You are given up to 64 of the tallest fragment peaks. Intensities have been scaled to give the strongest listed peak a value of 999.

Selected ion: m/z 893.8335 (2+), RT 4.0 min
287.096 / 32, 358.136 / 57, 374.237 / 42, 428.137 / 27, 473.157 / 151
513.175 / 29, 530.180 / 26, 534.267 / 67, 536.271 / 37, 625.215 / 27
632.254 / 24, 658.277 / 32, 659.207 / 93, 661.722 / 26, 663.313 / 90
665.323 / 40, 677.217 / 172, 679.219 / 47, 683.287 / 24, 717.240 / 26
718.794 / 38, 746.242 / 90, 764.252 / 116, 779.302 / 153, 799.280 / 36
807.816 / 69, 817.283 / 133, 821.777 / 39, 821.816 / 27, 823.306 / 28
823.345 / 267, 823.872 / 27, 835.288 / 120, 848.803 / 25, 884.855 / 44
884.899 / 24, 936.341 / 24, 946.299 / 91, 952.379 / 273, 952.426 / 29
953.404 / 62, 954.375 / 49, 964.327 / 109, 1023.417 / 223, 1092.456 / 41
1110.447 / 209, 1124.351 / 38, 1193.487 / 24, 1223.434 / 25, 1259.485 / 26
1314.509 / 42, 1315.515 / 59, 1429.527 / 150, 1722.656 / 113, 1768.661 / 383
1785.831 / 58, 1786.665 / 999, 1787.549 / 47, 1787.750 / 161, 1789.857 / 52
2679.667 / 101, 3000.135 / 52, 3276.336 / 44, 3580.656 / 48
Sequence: (+57.02)-DGGADGM(+15.99)SAEC(+57.02)EC(+57.02)NIK
Match probability: 0.75
Other possibilities: D(+57.02)GGADGM(+15.99)SAEC(+57.02)EC(+57.02)NIK, probability 0.10
Positional isomers that this scan does not fully resolve.
Protein's organism: Homo sapiens; Observed mass: 1785.652 Da
What each peak is under the best match: {"y3": 374.24, "y4": 534.27, "y5": 663.31, "y6": 823.35, "y7": 952.38, "y8": 1023.42, "y9": 1110.45, "y11": 1314.51, "y12": 1429.53, "y14++": 779.30, "y15++": 807.82, "b3": 287.10, "b4": 358.14, "b5": 473.16, "b6": 530.18, "b7": 677.22, "b8": 764.25, "b9": 835.29, "b10": 964.33, "b11": 1124.35, "y9-H2O": 1092.46, "y10-CH4SO": 1193.49, "b7-H2O": 659.21, "b8-H2O": 746.24, "b9-H2O": 817.28, "b10-H2O": 946.30, "precursor": 1786.67, "y11 iso1": 1315.52}

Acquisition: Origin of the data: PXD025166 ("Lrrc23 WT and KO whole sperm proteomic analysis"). Source species: Mus musculus. Experimental condition: material: sperm; genotype: Lrrc23 knockout; extract: urea lysate, trypsin digest. The protein sample was treated with trypsin for digestion. Instrument of acquisition: timsTOF Pro.